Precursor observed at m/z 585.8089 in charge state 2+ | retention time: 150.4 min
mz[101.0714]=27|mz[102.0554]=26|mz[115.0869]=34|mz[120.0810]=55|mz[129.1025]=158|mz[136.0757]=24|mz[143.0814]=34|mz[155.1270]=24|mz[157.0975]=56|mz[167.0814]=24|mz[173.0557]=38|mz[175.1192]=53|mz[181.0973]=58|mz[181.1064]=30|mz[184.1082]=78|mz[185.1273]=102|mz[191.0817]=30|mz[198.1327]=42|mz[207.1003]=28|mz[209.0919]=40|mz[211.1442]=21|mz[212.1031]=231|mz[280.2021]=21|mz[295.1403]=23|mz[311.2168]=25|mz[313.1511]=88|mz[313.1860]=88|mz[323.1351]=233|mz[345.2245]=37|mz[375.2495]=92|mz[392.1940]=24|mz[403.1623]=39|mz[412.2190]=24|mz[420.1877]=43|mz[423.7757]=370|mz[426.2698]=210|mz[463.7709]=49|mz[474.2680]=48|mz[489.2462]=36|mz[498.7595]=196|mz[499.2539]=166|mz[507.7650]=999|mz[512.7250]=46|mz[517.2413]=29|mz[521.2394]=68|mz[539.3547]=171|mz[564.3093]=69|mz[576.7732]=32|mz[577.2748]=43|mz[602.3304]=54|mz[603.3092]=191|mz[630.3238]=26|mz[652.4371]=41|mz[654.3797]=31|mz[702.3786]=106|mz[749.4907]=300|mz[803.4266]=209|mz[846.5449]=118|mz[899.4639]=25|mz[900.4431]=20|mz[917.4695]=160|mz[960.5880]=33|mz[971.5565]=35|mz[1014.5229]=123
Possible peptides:
1. [+43.0058]-IPNTVEEAVR, 0.99
Modifications: carbamylation on the N-terminus; Monoisotopic mass: 1169.6041 Da; Precursor error: -0.7 ppm; Intensity explained: 51%; Protein: Cleavage stimulation factor subunit 3 (CSTF3, Q12996); Measured neutral mass: 1169.603 Da; Order taken from the database: A8-V9
Annotation:
102.0554 immonium E
129.1025 a1
157.0975 b1
175.1192 y1
184.1082 int PN-CO
212.1031 int PN
295.1403 int PNT-H2O
313.1511 int PNT
345.2245 y3
412.2190 int PNTV
474.2680 y4
498.7595 y9-H2O 2+
499.2539 y9-NH3 2+
507.7650 y9 2+
603.3092 y5
702.3786 y6
803.4266 y7
899.4639 y8-H2O
900.4431 y8-NH3
917.4695 y8
1014.5229 y9

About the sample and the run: The biological material was derived from Homo sapiens. Sample details: material: cells; strain: 143B.TK- and its rho0 derivative (mixed); method: SILAC labelling, Q Exactive; silac mix: rho0 cells versus parental 143B.TK- cells. Protease used: trypsin. The fragmentation method was HCD.